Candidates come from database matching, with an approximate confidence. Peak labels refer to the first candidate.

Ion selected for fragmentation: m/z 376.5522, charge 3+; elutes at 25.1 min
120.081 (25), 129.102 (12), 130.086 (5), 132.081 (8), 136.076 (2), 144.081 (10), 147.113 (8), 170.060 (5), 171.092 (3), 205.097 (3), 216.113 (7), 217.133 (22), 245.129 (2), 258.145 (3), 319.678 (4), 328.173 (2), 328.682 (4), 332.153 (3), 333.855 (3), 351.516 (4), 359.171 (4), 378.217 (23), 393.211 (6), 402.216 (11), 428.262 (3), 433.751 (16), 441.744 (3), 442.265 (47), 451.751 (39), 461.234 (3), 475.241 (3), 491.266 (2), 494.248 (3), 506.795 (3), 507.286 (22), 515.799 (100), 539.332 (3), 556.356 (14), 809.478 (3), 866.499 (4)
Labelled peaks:
147.113 y1 +K
556.356 y5
442.265 y9^2
515.799 y10^2 +F
245.129 b2 +PF
359.171 b4 +GG
129.102 y1-18
130.086 y1-17
539.332 y5-17
809.478 y8-17
866.499 y9-17
433.751 y9-17^2
507.286 y10-17^2
217.133 a2
205.097 internal-FG
328.173 internal-GGGR
120.081 immonium F
Candidate sequences:
  PFGGGRPGRVK [very high]
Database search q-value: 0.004; Taxon: Trichoplusia ni; Peptide ends: one end was not made by the enzyme; Order not fixed by the main ion series: G5-R6, P7-V10

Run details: organism=Trichoplusia ni. Protease: trypsin. Precursors were fragmented using HCD; instrument: Orbitrap Exploris 480.